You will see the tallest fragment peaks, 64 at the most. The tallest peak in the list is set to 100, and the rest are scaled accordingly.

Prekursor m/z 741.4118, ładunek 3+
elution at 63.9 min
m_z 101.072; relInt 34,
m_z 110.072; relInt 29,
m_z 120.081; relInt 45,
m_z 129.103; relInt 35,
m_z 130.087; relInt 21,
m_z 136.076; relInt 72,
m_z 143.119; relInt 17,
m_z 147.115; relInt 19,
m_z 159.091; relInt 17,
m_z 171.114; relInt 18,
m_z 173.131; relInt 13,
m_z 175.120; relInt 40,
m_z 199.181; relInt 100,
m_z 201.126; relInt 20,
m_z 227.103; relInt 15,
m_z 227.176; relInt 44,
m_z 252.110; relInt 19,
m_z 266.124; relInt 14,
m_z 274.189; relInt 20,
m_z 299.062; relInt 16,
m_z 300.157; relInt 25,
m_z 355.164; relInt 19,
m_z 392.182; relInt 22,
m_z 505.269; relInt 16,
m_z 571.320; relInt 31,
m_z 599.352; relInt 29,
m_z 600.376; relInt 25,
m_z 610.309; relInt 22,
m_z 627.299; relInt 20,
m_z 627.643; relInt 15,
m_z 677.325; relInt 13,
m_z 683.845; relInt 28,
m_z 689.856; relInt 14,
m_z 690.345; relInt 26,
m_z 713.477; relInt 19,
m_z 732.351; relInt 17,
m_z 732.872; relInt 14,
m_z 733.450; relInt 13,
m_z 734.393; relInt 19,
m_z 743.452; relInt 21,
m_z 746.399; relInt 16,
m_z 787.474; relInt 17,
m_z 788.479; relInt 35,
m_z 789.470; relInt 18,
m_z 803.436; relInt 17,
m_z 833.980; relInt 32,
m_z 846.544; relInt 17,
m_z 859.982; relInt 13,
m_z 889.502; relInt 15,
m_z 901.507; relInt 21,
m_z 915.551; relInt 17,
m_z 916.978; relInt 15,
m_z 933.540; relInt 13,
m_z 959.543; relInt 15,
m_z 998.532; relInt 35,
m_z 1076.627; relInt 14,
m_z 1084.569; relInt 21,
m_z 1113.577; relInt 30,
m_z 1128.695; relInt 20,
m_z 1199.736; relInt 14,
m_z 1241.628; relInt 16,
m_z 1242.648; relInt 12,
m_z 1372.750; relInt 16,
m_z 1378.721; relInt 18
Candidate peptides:
1. LLYDIILHQHELYPEVAR, 0.90
Mods: none
Theoretical neutral mass: 2221.1895 Da
Mass error: +10.8 ppm
Share of listed intensity explained: 39%
Bond coverage: 10 of 17
Peak labels: {"101.072": "Imm-Q", "110.072": "Imm-H", "136.076": "Imm-Y", "175.120": "y1", "199.181": "a2", "227.176": "b2", "300.157": "int EVA", "392.182": "int LYD", "505.269": "b4", "571.320": "y5", "689.856": "y11²⁺", "734.393": "y6", "746.399": "y12²⁺", "916.978": "y15²⁺", "998.532": "y16²⁺", "1113.577": "y9", "1241.628": "y10", "1378.721": "y11"}

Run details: In terms of species, the sample is from Saccharomyces cerevisiae. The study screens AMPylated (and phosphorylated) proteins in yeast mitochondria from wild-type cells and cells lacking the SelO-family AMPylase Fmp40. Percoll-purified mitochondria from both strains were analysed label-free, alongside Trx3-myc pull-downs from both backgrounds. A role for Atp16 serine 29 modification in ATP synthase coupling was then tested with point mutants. Experimental condition: material: mitochondria; genotype: fmp40 deletion; method: Orbitrap Exploris 480, DDA positive mode. The proteins had been digested by trypsin. Peptide fragmentation: HCD.